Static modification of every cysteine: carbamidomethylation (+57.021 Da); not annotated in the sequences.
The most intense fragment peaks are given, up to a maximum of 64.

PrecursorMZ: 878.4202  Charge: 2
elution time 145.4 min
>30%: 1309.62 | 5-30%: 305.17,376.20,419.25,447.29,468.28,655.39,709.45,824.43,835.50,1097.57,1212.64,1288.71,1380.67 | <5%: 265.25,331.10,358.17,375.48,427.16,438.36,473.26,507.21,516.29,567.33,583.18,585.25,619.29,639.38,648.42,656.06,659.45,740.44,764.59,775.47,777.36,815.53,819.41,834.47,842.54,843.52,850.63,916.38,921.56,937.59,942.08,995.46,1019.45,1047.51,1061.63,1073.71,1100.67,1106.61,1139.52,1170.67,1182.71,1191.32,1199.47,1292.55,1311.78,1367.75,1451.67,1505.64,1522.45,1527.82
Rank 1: VEFAPDCLDAAVYASK [high, 99%]
Elemental formula: C78H118N18O26S | Mass error: +4.2 ppm | Order not shown by the fragments: V1-E2, A14-K16
Ions assigned: 1309.62 y12, 1380.67 y13, 376.20 b3, 468.28 y4, 824.43 y8, 447.29 b4, 1288.71 b12, 655.39 y12 2+, 1097.57 y10, 709.45 y7, 1212.64 y11, 419.25 a4, 305.17 y3, 937.59 y9, 567.33 y5, 764.59 y14 2+, 1527.82 y14, 659.45 b6, 1451.67 b13, 358.17 b3-H2O, 819.41 b7, 1292.55 y12-NH3, 1047.51 b9

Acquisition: Material from Leishmania donovani was analysed. Deep proteome profiling of Leishmania donovani HU3 promastigotes used for proteogenomic re-annotation of the genome, including new protein-coding genes, N-terminal extensions and post-translational modifications. A single cultured sample was digested by different procedures (S-Trap or in-gel, trypsin or chymotrypsin) and analysed by LC-MS/MS; there are no experimental groups. Conditions of this sample: strain: HU3; material: promastigote cells; time: mid-logarithmic growth phase; medium: RPMI with 10% fetal bovine serum and hemin. Proteolysis: trypsin. Acquisition was done on LTQ Orbitrap Velos. Expect fragment mass errors of up to 0.5 m/z.